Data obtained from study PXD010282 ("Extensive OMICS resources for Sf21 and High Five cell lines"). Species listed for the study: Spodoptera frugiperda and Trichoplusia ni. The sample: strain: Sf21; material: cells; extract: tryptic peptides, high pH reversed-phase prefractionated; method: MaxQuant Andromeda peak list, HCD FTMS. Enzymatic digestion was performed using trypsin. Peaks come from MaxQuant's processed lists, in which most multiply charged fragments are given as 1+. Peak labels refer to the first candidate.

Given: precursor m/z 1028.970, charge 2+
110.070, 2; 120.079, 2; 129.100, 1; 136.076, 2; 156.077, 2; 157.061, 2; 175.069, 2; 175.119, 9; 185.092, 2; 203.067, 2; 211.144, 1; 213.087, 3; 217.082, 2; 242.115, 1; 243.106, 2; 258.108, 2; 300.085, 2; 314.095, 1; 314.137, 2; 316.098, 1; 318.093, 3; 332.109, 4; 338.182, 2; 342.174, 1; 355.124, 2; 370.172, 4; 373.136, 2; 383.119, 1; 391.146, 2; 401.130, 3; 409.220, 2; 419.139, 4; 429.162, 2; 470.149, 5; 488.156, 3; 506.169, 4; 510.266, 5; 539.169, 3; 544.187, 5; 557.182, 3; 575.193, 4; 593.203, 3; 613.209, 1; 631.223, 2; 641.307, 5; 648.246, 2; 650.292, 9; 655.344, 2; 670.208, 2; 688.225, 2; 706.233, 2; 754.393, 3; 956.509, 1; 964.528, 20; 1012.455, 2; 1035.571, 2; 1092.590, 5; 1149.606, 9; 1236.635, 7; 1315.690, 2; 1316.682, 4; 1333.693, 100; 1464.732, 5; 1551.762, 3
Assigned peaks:
136.076: imm(Y)
157.061: b2-H2O
175.069: b2
175.119: y1
185.092: int. PS
203.067: int. DS
211.144: int. PL
217.082: int. TD
242.115: int. PSG
258.108: b3-H2O
300.085: int. DDS-H2O
314.095: int. TDD-H2O
318.093: int. DDS
332.109: int. TDD
338.182: y2
370.172: int. PSGGA
373.136: b4-H2O
391.146: b4
409.220: y3
419.139: int. STDD
488.156: b5-H2O
506.169: b5
510.266: y4
575.193: b6-H2O
593.203: b6
641.307: y5
706.233: b7-H2O
754.393: y6
964.528: y8
1035.571: y9
1092.590: y10
1149.606: y11
1236.635: y12
1315.690: y13-H2O
1333.693: y13
1464.732: y14
1551.762: y15
Peptide: SSTDDSMPSGGAPLLMTAYR, near certain
Mods: none
Chemical formula: C85H137N23O32S2
Monoisotopic mass: 2055.9241 Da
Explained intensity: 78%
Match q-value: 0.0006
Observed mass: 2055.925 Da
Order taken from the database: T3-D4, P13-L14